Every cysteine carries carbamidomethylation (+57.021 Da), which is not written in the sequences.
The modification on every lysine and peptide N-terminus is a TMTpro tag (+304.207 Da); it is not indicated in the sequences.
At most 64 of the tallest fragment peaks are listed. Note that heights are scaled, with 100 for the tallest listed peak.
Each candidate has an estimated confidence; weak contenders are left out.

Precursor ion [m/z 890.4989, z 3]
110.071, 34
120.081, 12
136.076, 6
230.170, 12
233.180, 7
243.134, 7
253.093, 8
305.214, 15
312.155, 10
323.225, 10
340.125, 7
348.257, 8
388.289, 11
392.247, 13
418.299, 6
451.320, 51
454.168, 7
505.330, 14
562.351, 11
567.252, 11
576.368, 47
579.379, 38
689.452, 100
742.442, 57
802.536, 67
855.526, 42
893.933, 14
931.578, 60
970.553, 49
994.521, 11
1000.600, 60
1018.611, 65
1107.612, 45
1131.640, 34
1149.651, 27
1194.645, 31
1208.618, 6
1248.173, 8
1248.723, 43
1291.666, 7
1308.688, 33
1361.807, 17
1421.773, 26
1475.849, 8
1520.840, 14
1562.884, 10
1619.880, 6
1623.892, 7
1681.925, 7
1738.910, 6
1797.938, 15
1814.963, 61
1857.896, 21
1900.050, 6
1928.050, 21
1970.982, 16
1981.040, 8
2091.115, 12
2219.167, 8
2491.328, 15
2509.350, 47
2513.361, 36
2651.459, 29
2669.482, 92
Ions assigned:
451.320 → y1 +K
579.379 → y2 +Q
742.442 → y3 +Y
855.526 → y4 +L
970.553 → y5 +D
1107.612 → y6 +H
1194.645 → y7 +S
1308.688 → y8 +N
1421.773 → y9 +L
1520.840 → y10 +V
1738.910 → y12 +SM
1981.040 → y14 +LE
392.247 → b1 +S
505.330 → b2 +L
576.368 → b3 +A
689.452 → b4 +I
802.536 → b5 +L
931.578 → b6 +E
1018.611 → b7 +S
1149.651 → b8 +M
1248.723 → b9 +V
1361.807 → b10 +L
1475.849 → b11 +N
1562.884 → b12 +S
1814.963 → b14 +HD
1928.050 → b15 +L
2091.115 → b16 +Y
2219.167 → b17 +Q
562.351 → y2-NH3
1291.666 → y8-NH3
1000.600 → b7-H2O
1131.640 → b8-H2O
1681.925 → b13-H2O
1797.938 → b14-NH3
1900.050 → a15
2669.482 → parent
243.134 → int. LE
253.093 → int. HD
340.125 → int. SHD
454.168 → int. NSHD
110.071 → imm(H)
136.076 → imm(Y)
305.214 → intact tag
Peptide matches:
* SLAILESMVLNSHDLYQK (near certain)
Precursor error: -0.2 ppm
Cleavages seen: 17 of 17
Protein match: Engulfment and cell motility 1 (Elmo1, G8CYZ7)
Residues: 201-218
Precursor neutral mass: 2668.475 Da
Order not fixed by the main ion series: none

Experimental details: The sample analysed here came from Rattus norvegicus. Experimental condition: material: hippocampus; time: aged (70 weeks old at start); tmt mix: ethanol gavage and water gavage rats; fraction: 16. Digestion protease: trypsin. Analysis was carried out on Q Exactive HF.